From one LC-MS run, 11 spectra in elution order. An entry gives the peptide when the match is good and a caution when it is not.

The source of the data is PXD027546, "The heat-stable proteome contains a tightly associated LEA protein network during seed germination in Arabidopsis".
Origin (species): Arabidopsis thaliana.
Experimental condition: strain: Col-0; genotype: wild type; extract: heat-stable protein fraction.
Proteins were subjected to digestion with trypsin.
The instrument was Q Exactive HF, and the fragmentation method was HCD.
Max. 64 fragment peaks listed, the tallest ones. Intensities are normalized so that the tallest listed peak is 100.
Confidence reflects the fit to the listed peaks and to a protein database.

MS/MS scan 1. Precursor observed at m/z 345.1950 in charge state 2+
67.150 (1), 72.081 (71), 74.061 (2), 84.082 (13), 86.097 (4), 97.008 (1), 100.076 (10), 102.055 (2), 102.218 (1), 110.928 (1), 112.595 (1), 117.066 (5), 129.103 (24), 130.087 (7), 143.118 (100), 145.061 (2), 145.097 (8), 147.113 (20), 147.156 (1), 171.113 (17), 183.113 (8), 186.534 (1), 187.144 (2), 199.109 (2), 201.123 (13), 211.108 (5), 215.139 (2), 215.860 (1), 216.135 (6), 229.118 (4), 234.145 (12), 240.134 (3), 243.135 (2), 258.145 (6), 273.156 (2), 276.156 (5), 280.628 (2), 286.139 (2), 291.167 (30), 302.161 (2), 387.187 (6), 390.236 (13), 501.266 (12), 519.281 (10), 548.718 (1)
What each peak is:
* 72.081 = immonium V
* 84.082 = immonium K-NH3
* 102.055 = immonium E
* 117.066 = internal-GS-CO
* 129.103 = y1-H2O
* 130.087 = y1-NH3
* 143.118 = a2
* 145.061 = internal-GS
* 147.113 = y1
* 171.113 = b2
* 201.123 = internal-VE-CO
* 211.108 = internal-VE-H2O
* 216.135 = y2-H2O
* 229.118 = internal-VE
* 234.145 = y2
* 273.156 = y3-H2O
* 286.139 = internal-EVG
* 291.167 = y3
* 390.236 = y4
* 501.266 = y5-H2O
* 519.281 = y5
Top hit: AVEVGSK
Estimated confidence: strong, 90%
Mods: none

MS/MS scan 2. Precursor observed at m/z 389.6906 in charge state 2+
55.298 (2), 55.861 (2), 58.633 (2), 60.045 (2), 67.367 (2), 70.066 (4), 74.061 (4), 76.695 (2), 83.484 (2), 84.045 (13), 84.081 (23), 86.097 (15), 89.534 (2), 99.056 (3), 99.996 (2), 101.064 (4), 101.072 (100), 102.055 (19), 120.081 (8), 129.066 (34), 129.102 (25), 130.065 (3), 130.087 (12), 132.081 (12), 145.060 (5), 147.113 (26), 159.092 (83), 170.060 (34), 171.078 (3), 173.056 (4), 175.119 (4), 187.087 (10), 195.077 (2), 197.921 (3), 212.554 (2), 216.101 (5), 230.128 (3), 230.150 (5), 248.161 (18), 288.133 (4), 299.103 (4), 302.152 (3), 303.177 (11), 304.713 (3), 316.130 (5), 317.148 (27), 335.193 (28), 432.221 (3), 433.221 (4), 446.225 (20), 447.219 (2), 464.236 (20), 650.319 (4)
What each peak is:
* 60.045 = immonium S
* 74.061 = immonium T
* 84.045 = immonium E-H2O
* 84.081 = immonium K-NH3
* 101.072 = a2
* 102.055 = immonium E
* 129.066 = b2
* 129.102 = y1-H2O
* 130.087 = y1-NH3
* 147.113 = y1
* 159.092 = immonium W
* 230.150 = y2-H2O
* 248.161 = y2
* 288.133 = internal-WE-CO
* 316.130 = internal-WE
* 317.148 = y5-NH3^2
* 335.193 = y3
* 446.225 = y4-H2O
* 464.236 = y4
* 650.319 = y5
Top hit: GAWESTK
Estimated confidence: strong, 85%
Lower-ranked matches: none of these [very weak, 15%]
Mods: none

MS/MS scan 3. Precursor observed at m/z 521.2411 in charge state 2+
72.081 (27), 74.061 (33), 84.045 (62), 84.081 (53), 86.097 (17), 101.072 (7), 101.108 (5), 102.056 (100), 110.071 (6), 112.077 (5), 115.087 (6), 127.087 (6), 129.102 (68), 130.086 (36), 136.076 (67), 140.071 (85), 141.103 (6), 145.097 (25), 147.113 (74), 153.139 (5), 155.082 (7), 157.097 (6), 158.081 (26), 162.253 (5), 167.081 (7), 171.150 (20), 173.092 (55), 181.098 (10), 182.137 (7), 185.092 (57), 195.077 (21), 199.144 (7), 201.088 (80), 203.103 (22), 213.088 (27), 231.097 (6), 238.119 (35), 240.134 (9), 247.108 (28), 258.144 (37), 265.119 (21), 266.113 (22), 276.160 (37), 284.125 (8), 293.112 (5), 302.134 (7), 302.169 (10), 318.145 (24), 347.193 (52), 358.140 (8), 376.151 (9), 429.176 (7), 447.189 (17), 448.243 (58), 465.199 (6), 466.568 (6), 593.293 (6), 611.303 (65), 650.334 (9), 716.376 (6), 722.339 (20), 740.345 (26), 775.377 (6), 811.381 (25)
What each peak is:
* 74.061 = immonium T
* 84.045 = immonium E-H2O
* 84.081 = immonium K-NH3
* 101.108 = immonium K
* 102.056 = a1
* 129.102 = y1-H2O
* 130.086 = y1-NH3
* 136.076 = immonium Y
* 145.097 = internal-TA-CO
* 147.113 = y1
* 155.082 = internal-TA-H2O
* 173.092 = internal-TA
* 201.088 = internal-AE
* 203.103 = a2
* 213.088 = b2-H2O
* 231.097 = b2
* 247.108 = internal-YT-H2O
* 258.144 = y2-H2O
* 265.119 = internal-YT
* 276.160 = y2
* 284.125 = b3-H2O
* 293.112 = internal-EY
* 302.134 = b3
* 347.193 = y3
* 448.243 = y4
* 465.199 = internal-TAEY
* 593.293 = y5-H2O
* 611.303 = y5
* 722.339 = y6-H2O
* 740.345 = y6
* 811.381 = y7
Top hit: ETAEYTAEK
Estimated confidence: very strong, 99%
Mods: none

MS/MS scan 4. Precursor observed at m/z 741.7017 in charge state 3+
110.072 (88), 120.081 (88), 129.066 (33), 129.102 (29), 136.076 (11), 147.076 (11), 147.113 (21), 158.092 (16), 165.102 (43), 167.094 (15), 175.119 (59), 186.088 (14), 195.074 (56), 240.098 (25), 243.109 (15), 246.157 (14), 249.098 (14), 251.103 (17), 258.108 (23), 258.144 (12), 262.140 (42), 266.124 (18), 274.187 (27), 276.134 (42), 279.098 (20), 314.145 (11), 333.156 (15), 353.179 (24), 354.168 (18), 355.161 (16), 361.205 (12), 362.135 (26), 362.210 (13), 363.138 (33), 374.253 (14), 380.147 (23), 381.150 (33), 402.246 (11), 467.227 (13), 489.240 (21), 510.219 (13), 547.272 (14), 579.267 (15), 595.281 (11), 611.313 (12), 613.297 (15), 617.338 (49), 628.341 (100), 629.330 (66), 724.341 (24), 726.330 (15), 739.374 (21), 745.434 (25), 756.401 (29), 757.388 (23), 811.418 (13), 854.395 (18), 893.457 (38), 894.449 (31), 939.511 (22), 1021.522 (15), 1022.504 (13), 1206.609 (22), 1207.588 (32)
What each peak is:
* 110.072 = immonium H
* 129.102 = y1-H2O
* 136.076 = immonium Y
* 147.113 = y1
* 240.098 = b2-H2O
* 258.108 = b2
* 353.179 = b3-H2O
* 354.168 = b3-NH3
* 374.253 = y3
* 381.150 = internal-GHEG
* 547.272 = b5-H2O
* 617.338 = y6
* 745.434 = y7
* 756.401 = y14-H2O^2
* 939.511 = y9
Top hit: EQLGHEGYQEIGHKGGEARK
Estimated confidence: strong, 90%
Mods: none; Protein: Em-like protein GEA1 (EM1, Q07187); Residues: 50-69; Protein's organism: Arabidopsis thaliana

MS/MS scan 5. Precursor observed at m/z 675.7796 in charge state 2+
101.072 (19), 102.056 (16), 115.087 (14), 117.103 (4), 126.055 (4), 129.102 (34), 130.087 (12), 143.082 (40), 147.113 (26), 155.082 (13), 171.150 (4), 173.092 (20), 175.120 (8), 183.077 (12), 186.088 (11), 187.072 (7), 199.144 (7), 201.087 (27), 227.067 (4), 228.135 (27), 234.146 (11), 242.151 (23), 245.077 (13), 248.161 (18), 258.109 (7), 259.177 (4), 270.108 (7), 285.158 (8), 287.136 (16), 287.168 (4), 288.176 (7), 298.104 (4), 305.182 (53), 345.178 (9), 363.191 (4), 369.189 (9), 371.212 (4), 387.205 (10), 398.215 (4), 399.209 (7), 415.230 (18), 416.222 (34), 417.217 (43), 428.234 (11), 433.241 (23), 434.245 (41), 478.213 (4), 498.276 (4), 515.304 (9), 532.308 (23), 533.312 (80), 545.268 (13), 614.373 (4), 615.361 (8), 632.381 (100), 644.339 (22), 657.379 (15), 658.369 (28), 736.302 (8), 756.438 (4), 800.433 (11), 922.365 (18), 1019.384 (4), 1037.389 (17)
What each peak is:
* 102.056 = a1
* 129.102 = y1-H2O
* 130.087 = y1-NH3
* 147.113 = y1
* 173.092 = a2
* 183.077 = b2-H2O
* 201.087 = b2
* 234.146 = y2
* 345.178 = y3-H2O
* 363.191 = y3
* 478.213 = y4
* 736.302 = y6
* 922.365 = y8
* 1019.384 = y9-H2O
* 1037.389 = y9
Top hit: EAIDGEEEDESK
Estimated confidence: very strong, 98%
Mods: none

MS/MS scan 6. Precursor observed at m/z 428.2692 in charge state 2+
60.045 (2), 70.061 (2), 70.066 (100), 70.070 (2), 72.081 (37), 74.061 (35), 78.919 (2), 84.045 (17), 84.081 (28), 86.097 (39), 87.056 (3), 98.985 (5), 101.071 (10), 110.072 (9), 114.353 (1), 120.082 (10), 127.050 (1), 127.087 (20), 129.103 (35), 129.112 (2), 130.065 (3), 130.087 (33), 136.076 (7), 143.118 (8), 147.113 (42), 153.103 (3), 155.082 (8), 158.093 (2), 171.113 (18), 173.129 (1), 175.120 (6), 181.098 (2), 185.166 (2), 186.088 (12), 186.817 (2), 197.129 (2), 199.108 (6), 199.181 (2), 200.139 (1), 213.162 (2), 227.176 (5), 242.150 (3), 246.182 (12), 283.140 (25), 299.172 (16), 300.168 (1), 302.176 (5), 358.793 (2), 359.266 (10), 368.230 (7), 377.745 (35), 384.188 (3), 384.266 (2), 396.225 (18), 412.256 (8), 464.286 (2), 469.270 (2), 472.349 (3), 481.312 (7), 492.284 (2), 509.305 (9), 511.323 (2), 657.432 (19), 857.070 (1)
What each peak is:
* 70.066 = immonium P
* 72.081 = immonium V
* 74.061 = a1
* 84.045 = immonium Q-NH3
* 84.081 = immonium K-NH3
* 86.097 = immonium L/I
* 101.071 = immonium Q
* 127.087 = internal-PG-CO
* 129.103 = y1-H2O
* 130.087 = y1-NH3
* 147.113 = y1
* 155.082 = internal-PG
* 158.093 = internal-GQ-CO
* 171.113 = a2
* 181.098 = b2-H2O
* 185.166 = internal-LV-CO
* 186.088 = internal-GQ
* 199.108 = b2
* 199.181 = internal-IL-CO
* 213.162 = internal-LV
* 227.176 = internal-IL
* 242.150 = internal-QI
* 246.182 = y2
* 283.140 = internal-PGQ
* 299.172 = internal-GQI
* 359.266 = y3
* 377.745 = y7^2
* 384.188 = b4
* 396.225 = internal-PGQI
* 412.256 = internal-GQIL
* 472.349 = y4
* 509.305 = internal-PGQIL
* 657.432 = y6
Top hit: TPGQILVK
Estimated confidence: strong, 90%
Mods: none

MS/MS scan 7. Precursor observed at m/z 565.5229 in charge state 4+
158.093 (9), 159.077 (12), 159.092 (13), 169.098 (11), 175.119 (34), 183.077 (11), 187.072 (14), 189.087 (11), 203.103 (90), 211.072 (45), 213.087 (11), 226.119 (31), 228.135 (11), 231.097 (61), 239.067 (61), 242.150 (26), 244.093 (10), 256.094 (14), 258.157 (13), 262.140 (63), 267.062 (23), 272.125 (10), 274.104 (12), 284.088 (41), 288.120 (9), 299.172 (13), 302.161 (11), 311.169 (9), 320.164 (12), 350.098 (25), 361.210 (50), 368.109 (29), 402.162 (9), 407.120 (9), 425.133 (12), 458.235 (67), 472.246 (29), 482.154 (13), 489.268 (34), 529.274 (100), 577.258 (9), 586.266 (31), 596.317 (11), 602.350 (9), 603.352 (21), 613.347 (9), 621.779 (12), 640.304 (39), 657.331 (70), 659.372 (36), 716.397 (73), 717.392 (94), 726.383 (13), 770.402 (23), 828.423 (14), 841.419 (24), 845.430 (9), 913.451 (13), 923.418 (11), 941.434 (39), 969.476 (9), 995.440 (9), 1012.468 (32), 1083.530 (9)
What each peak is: no ion series assigned
Top hit: unknown

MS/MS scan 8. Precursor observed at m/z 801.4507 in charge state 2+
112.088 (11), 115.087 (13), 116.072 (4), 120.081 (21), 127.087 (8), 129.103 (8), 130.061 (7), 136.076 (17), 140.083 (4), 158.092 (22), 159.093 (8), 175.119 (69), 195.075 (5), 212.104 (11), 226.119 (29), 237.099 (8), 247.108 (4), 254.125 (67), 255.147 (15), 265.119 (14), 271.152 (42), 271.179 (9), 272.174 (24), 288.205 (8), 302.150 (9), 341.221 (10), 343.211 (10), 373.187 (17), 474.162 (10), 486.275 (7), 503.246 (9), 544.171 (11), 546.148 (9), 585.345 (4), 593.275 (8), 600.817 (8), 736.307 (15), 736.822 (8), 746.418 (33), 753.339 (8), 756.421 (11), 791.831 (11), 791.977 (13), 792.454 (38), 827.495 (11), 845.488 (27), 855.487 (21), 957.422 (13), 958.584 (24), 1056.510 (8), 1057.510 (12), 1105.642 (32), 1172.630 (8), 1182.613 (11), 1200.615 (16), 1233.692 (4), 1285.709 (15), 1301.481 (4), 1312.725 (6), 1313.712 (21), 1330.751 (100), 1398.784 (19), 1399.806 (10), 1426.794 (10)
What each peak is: no ion series assigned
Top hit: unidentified
Part of the spectrum fits: NRPQFLVGSNSLLR/2 at m/z 800.95, with y1 175.119, b2 271.152, y2 288.205, y7 746.418, b6 756.421, y8 845.488, b7 855.487, y10 1105.642, b11 1200.615, y11 1233.692, y12 1330.751

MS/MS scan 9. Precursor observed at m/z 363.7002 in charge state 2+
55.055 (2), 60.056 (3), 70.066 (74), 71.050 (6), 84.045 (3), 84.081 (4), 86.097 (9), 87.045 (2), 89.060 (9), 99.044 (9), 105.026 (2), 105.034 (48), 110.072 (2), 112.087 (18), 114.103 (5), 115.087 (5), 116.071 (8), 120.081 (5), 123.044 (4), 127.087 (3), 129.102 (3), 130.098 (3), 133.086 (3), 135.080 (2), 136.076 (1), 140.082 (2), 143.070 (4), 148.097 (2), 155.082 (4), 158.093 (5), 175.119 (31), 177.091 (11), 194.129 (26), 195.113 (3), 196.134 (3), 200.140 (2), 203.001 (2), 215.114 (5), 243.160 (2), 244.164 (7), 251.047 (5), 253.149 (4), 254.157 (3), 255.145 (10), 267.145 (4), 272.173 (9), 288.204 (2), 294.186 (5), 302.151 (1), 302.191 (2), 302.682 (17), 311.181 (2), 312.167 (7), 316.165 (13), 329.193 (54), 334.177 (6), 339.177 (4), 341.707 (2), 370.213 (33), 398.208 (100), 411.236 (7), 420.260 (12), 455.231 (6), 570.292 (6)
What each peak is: no ion series assigned
Top hit: unassigned

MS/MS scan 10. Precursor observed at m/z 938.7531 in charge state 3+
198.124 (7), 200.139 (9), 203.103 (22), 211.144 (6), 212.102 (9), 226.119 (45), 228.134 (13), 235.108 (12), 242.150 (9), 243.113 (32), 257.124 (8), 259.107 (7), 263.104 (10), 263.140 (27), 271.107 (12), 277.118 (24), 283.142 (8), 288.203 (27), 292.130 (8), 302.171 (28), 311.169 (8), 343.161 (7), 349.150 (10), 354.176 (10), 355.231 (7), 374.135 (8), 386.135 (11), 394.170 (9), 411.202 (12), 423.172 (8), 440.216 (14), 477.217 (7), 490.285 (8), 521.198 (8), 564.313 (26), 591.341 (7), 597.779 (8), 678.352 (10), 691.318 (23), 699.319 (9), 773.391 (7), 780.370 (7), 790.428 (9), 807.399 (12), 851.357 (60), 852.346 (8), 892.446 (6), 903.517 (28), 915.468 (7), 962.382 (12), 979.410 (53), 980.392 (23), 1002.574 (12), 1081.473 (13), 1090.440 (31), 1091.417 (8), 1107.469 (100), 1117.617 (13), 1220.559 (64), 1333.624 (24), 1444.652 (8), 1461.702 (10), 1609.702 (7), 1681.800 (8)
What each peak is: no ion series assigned
Top hit: no peptide assigned

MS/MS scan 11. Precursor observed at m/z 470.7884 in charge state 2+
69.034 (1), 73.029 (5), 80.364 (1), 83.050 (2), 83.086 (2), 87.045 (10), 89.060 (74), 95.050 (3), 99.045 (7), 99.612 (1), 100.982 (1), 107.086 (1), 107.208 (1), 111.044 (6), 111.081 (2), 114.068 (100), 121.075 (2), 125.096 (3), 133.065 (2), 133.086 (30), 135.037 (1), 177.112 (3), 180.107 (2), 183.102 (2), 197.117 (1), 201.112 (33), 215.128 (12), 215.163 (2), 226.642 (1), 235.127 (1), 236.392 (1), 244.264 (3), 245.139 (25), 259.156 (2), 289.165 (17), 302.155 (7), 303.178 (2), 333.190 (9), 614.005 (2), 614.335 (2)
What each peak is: no ion series assigned
Top hit: unidentified